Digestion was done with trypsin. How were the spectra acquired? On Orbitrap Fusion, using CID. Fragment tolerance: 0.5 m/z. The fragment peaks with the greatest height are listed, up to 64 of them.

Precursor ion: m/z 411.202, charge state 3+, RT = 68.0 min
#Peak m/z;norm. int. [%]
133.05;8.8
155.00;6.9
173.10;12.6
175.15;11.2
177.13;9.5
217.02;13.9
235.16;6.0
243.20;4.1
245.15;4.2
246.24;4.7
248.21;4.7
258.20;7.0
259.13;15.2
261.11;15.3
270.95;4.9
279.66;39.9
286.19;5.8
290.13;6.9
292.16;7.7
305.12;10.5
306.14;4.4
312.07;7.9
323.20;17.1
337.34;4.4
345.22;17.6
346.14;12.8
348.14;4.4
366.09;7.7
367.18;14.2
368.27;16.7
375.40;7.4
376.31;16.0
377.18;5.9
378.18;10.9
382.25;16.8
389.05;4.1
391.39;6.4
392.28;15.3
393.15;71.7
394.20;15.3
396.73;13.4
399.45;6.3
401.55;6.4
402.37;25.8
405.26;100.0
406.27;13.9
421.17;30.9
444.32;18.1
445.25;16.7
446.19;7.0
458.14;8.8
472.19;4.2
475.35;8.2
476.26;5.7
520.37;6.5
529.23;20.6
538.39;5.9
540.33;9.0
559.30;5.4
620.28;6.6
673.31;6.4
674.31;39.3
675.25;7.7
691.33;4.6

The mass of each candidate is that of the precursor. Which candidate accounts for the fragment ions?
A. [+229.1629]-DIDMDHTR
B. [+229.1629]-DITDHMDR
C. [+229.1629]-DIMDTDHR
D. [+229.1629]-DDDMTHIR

Answer: B

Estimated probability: 99%
Labelled peaks: 175.15 -> y1, 259.13 -> y6^3, 279.66 -> y4^2, 290.13 -> y2, 337.34 -> y5^2, 345.22 -> b1, 405.26 -> precursor-18^3, 421.17 -> y3, 444.32 -> y7^2, 458.14 -> b2, 529.23 -> b7^2, 559.30 -> b3, 673.31 -> y5, 674.31 -> b4, 675.25 -> b4 isotope